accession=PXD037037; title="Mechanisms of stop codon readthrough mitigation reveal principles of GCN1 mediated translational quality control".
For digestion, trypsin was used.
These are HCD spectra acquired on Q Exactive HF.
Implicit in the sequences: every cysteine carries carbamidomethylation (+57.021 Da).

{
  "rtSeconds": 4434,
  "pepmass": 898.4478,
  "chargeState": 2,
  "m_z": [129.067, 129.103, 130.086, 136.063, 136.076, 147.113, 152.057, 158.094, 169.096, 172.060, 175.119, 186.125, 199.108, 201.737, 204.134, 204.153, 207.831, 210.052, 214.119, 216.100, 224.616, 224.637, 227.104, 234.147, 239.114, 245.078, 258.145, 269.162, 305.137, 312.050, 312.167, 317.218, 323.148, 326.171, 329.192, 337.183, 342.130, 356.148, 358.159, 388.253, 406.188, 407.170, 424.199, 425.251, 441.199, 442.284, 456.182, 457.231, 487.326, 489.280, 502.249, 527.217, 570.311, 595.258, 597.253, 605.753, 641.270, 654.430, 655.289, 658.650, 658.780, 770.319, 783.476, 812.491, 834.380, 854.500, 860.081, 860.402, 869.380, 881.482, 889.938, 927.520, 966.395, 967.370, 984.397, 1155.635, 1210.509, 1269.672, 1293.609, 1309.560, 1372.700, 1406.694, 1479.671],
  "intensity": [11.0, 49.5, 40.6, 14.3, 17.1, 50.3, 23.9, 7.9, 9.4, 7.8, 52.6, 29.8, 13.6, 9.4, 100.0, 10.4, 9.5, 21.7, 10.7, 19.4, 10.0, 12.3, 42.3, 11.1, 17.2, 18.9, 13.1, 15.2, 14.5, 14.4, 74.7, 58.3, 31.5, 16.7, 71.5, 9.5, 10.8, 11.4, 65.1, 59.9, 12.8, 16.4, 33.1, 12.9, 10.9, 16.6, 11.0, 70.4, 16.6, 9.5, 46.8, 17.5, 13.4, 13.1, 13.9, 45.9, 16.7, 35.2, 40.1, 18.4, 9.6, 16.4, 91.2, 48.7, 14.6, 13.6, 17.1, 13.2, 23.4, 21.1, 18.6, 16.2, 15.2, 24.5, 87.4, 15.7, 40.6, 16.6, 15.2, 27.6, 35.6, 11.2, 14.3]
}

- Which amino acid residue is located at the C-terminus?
  Lysine, K.

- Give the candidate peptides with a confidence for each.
  NTSSHNEVDPEVVALGK
How sure: 0.99
Alternatives: none

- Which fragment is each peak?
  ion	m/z
y(2)+	204.134
b(9)+	984.397
y(4)+	388.253
y(3)+	317.218
y(1)+	147.113
y(1)-H2O+	129.103
y(8)+	812.491
b(11)++	605.753
y(1)-NH3+	130.086
b(11)+	1210.509
b(12)++	655.289
y(2)-H2O+	186.125
b(12)+	1309.560
b(9)-NH3+	967.370
b(8)+	869.380
b(2)+	216.100
prec-NH3++	889.938
b(5)+	527.217
b(6)+	641.270
int(PEV)	326.171
y(12)+	1269.672
y(5)+	487.326
b(7)+	770.319
y(9)+	927.520
y(11)+	1155.635
b(9)-H2O+	966.395
b(14)+	1479.671
int(EVDP)	441.199
int(DPE)	342.130